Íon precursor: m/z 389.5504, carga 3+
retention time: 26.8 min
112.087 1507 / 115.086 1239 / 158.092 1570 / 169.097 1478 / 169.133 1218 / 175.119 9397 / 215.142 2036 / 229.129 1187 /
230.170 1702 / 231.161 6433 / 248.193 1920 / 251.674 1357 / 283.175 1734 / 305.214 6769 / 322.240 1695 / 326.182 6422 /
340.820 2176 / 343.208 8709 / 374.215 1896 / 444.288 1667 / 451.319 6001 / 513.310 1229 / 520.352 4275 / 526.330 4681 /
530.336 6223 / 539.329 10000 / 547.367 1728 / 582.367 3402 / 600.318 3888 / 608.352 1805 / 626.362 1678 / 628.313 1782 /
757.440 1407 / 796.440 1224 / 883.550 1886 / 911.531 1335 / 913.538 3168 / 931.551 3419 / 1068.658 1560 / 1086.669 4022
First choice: [TMTpro]-RS[Phospho]PVPAR (near certain)
Elemental formula: C41[13C]7H85N14[15N]2O15P; Monoisotopic mass: 1165.6293 Da; Mass error: +0.0 ppm; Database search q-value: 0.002; Neutral mass: 1165.629 Da
Annotation:
112.087	imm. R-NH3
158.092	y1-NH3
169.097	internal PA
175.119	y1
229.129	y2-NH3
231.161	b1(2+)
305.214	tag ion
326.182	y3-NH3
343.208	y3
530.336	b2-H3PO4
539.329	y5
600.318	a2
608.352	y6-H3PO4
628.313	b2

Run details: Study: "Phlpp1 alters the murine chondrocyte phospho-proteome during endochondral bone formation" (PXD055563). The sample was obtained from Mus musculus. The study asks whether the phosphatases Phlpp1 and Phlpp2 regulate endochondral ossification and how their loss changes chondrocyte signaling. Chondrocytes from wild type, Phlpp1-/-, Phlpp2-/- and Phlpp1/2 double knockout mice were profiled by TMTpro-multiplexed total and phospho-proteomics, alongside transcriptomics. Sample details: material: chondrocytes; extract: phosphopeptide enriched (Fe-NTA); fraction: 02. The proteins underwent trypsin digestion. Instrument of acquisition: Orbitrap Fusion Lumos.